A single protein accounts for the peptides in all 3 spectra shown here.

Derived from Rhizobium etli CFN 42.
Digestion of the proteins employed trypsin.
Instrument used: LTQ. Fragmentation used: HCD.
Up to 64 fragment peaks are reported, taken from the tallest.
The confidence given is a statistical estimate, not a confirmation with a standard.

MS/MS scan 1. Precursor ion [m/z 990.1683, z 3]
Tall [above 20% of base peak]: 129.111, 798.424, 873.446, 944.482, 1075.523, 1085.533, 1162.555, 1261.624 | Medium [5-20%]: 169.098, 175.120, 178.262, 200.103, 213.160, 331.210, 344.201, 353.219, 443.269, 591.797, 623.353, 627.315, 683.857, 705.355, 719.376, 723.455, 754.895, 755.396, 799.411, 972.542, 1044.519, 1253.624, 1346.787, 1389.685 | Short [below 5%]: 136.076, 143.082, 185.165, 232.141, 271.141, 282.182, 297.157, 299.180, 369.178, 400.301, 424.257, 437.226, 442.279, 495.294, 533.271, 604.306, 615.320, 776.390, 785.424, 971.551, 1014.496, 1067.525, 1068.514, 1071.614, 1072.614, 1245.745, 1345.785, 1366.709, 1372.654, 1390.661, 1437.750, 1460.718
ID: VLMVGDGINDAPALAAAQVSMAPATASDVGR
Probability: 0.99
Runners-up: none
Marked peaks:
internal-AA	143.082
internal-AP	169.098
y1	175.120
a2	185.165
internal-AQ	200.103
b2	213.160
y2	232.141
internal-AAQ	271.141
internal-PAL	282.182
y3	331.210
b3	344.201
internal-APAL	353.219
internal-PALAA	424.257
y9(2+)	437.226
b4	443.269
internal-PALAAA	495.294
y5	533.271
y6	604.306
b6	615.320
y7	705.355
y8	776.390
b8	785.424
y9	873.446
y10	944.482
b10	1014.496
b11-H2O	1067.525
b11-NH3	1068.514
y11	1075.523
b11	1085.533
y12	1162.555
b13	1253.624
y13	1261.624
b14	1366.709
y14-NH3	1372.654
y14	1389.685
b15	1437.750
y15	1460.718

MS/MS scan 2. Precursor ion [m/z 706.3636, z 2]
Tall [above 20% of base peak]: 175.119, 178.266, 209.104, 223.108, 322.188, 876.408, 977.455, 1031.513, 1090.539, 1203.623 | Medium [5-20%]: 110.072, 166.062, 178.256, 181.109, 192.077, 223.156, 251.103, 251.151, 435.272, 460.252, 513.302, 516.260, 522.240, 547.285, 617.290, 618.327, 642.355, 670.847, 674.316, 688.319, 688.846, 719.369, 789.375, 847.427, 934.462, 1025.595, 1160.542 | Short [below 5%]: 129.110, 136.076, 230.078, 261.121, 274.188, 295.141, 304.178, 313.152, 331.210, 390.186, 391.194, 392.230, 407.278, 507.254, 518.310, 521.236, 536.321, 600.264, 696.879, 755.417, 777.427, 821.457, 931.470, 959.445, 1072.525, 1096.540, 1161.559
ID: AHLITSTAPETDR
Probability: 0.99
Runners-up: none
Marked peaks:
immonium H	110.072
y1	175.119
a2	181.109
b2	209.104
internal-HL-CO	223.156
internal-HL	251.151
b3-H2O	304.178
b3	322.188
y3	391.194
a4	407.278
b4	435.272
b5-H2O	518.310
b5	536.321
y5-NH3	600.264
y5	617.290
y12(2+)	670.847
b8-H2O	777.427
y7	789.375
y8	876.408
y9-H2O	959.445
y9	977.455
y10-H2O	1072.525
y10	1090.539
y11	1203.623
Likely interfering peptide: SYEPSQTASEGVR/2 at m/z 705.83, with b2 251.103, y2 274.188, y3 331.210, y4 460.252, y5 547.285, y7 719.369, y8 847.427, y9 934.462, y10 1031.513

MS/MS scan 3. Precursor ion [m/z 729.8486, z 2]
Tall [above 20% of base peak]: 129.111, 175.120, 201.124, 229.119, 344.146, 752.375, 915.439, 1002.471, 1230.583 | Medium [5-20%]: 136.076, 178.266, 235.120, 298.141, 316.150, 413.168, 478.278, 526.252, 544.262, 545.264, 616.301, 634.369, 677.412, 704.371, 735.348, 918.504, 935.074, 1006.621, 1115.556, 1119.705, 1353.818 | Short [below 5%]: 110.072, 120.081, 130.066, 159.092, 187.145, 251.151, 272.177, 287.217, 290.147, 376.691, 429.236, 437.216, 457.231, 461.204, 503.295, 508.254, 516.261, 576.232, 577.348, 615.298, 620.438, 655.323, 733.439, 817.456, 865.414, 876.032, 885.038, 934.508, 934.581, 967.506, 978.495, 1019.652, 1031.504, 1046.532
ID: DIDISYPFAFDR
Probability: 0.99
Runners-up: none
Marked peaks:
immonium F	120.081
immonium Y	136.076
y1	175.120
a2	201.124
b2	229.119
y2	290.147
a3	316.150
b3	344.146
y6(2+)	376.691
a4	429.236
y3	437.216
b4	457.231
y4	508.254
b5-H2O	526.252
b5	544.262
y5	655.323
y6-NH3	735.348
y6	752.375
y7	915.439
y8	1002.471
y9	1115.556
y10	1230.583

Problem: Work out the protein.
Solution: Cation transport ATPase protein (RHE_PD00290, Q8KLH2).

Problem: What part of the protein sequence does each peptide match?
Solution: AHLITSTAPETDR (105-117), DIDISYPFAFDR (496-507), VLMVGDGINDAPALAAAQVSMAPATASDVGR (631-661).

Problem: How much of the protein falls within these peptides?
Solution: 56 of 756 residues, which is 7%.